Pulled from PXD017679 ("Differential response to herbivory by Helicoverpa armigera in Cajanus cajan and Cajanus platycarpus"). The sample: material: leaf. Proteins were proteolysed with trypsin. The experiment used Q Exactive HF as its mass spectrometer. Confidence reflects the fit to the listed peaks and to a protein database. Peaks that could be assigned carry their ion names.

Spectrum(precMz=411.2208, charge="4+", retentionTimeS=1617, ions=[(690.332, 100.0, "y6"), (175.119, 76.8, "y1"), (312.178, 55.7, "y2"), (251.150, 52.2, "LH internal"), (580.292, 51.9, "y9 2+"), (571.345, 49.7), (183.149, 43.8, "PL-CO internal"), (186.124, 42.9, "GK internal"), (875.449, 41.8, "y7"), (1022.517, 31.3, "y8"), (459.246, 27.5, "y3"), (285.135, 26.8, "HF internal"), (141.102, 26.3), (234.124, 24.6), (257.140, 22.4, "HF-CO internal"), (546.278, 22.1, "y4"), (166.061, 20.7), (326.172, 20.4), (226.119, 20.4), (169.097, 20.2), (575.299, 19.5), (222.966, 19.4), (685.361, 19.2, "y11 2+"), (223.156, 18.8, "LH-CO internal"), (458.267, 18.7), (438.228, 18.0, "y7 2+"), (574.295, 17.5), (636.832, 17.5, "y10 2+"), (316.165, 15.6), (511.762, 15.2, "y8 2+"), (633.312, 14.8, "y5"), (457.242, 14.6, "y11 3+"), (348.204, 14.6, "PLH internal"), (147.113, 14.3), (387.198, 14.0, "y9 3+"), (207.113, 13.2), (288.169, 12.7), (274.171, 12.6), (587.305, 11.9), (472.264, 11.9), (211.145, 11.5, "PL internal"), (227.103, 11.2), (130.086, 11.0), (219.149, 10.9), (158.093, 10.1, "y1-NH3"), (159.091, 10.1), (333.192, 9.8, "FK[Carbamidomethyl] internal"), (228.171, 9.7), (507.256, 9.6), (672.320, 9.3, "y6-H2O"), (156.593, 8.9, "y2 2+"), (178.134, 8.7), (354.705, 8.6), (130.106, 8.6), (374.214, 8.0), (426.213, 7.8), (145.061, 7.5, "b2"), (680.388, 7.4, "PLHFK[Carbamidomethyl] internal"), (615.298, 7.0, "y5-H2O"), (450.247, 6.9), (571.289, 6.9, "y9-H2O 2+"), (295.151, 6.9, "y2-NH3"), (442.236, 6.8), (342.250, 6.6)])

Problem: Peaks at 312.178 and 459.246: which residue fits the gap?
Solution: Peak-to-peak difference 147.068; matches phenylalanine (F), residue mass 147.068.

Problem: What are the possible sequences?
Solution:
#1 SGKPLHFK[Carbamidomethyl]GSSFHR | good

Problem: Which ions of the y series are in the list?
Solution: y1, y2, y3, y4, y5, y6, y7, y8, y9, y10 and y11.

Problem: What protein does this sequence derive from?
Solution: Peptidyl-prolyl cis-trans isomerase (KK1_039023, A0A151RAJ7), residues 49 to 62.